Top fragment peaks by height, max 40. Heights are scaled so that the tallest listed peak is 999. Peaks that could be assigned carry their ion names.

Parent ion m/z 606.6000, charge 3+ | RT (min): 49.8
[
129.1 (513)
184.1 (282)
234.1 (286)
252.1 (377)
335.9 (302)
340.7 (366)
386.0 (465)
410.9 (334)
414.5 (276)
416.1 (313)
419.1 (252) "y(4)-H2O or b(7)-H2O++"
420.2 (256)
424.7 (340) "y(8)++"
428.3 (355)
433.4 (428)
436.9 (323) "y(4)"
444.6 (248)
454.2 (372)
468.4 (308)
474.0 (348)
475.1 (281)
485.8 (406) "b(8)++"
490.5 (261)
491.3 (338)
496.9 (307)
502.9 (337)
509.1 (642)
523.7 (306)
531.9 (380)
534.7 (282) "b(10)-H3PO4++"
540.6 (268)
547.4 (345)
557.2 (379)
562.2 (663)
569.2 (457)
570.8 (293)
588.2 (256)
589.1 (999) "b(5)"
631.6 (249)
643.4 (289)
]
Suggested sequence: LHHNSVS(+79.97)DPVKSEDSS
Assignment confidence: tentative, 45%
Runners-up: LHHNS(+79.97)VSDPVKSEDSS [tentative, 45%]
Protein match: Negative cofactor 2 complex subunit beta (NCB2, Q92317)
Taxon: Saccharomyces cerevisiae
Precursor neutral mass: 1816.778 Da

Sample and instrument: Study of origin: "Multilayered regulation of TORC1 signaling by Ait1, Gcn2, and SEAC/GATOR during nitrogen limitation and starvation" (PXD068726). Species of origin: Saccharomyces cerevisiae. Protein cleavage by trypsin. The instrument in this experiment was Orbitrap Fusion Lumos. Fragment m/z values are accurate only to about 0.5.